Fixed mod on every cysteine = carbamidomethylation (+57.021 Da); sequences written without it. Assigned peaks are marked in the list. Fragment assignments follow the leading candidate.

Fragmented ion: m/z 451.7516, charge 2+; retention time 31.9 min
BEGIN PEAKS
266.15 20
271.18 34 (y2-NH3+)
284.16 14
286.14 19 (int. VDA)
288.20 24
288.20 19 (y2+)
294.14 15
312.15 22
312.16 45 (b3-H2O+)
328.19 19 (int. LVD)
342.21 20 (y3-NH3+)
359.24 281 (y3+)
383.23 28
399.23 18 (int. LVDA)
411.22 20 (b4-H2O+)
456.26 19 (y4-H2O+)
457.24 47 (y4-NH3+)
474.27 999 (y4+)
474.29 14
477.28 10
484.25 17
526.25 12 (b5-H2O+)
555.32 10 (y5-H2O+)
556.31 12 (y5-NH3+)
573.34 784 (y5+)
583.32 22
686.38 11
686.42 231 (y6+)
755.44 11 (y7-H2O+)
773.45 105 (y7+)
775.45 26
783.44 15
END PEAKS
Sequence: ESLVDAIR, 99%
Matched intensity: 92%
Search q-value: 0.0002
Protein: Adenosylhomocysteinase (ahcY, Q9ABH0)

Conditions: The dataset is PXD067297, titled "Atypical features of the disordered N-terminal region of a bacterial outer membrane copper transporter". The origin of the sample is Caulobacter vibrioides NA1000. Conditions of this sample: strain: NA1000; medium: PYE. Protein cleavage by trypsin. The measurements were made on timsTOF Pro.